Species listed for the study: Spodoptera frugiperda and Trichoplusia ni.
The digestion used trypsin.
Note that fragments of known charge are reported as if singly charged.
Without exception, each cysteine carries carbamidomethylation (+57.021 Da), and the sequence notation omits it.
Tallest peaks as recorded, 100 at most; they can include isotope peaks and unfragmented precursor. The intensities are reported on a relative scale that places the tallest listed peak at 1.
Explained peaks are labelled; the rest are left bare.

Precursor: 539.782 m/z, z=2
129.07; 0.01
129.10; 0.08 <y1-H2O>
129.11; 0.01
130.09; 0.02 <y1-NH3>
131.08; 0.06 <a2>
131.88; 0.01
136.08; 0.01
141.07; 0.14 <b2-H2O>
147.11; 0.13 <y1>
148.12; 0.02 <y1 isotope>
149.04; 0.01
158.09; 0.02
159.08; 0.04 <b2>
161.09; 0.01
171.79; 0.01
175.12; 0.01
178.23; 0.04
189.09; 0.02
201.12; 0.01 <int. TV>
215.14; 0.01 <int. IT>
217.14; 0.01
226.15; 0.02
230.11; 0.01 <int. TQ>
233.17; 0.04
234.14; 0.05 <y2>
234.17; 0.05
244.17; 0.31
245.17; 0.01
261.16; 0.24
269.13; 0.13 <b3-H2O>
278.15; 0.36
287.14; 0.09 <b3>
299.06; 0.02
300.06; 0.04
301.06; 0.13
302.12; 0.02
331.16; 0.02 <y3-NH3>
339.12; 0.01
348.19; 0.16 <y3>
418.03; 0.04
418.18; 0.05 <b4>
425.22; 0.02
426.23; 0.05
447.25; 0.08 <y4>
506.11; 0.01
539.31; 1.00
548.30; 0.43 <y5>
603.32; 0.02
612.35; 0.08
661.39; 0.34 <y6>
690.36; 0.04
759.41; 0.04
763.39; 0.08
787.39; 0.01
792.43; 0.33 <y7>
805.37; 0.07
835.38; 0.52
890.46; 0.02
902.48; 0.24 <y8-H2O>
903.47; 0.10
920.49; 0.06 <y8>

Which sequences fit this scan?
GTQMITVNSK [99%]

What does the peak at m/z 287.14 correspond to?
m/z 287.14 is b3: the first 3 residues (GTQ), charge 1+.

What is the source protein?
WD repeat-containing protein 82 (LOC113501566, A0A7E5WCY0, Trichoplusia ni), residues 54 to 63.